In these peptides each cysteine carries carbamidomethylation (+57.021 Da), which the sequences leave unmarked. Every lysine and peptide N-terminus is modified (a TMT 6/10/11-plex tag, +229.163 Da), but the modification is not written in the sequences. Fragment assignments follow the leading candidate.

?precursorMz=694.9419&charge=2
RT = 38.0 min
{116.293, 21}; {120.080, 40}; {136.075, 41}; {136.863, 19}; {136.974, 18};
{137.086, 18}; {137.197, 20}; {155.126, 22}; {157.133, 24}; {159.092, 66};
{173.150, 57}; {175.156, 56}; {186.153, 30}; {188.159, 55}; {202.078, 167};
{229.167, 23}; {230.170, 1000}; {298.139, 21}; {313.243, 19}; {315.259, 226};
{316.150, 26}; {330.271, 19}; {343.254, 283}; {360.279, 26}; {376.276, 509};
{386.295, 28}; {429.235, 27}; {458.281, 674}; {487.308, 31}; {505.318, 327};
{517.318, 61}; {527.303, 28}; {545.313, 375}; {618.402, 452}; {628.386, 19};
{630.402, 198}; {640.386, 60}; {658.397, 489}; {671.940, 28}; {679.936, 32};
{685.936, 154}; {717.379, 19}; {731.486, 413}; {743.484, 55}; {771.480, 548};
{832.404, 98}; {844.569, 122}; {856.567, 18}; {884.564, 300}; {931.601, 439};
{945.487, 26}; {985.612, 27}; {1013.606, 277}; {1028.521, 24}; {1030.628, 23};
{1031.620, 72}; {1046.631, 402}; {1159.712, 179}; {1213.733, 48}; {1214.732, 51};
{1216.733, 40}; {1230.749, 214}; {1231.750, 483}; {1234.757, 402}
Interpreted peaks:
mz,ion
376.276,y1
505.318,y2
618.402,y3
731.486,y4
844.569,y5
931.601,y6
1046.631,y7
343.254,b1
458.281,b2
545.313,b3
658.397,b4
771.480,b5
884.564,b6
1013.606,b7
487.308,y2-H2O
527.303,b3-H2O
640.386,b4-H2O
315.259,a1
517.318,a3
630.402,a4
743.484,a5
856.567,a6
985.612,a7
685.936,p-H2O²⁺
298.139,internal DSI-H2O
316.150,internal DSI
429.235,internal DSII
230.170,cleaved tag
Interpretation: IDSIILEK - 80%; or IDSIIIEK - 10%; or LDSIIIEK - 10%
Neutral mass: 1387.869 Da

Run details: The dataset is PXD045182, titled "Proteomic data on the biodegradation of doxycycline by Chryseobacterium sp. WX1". Species: Chryseobacterium sp. P567. Recorded for this sample: strain: WX1; material: cells; time: 24 h; medium: doxycycline degradation medium. enzyme=trypsin. MS/MS on Orbitrap Exploris 480, fragmentation by HCD.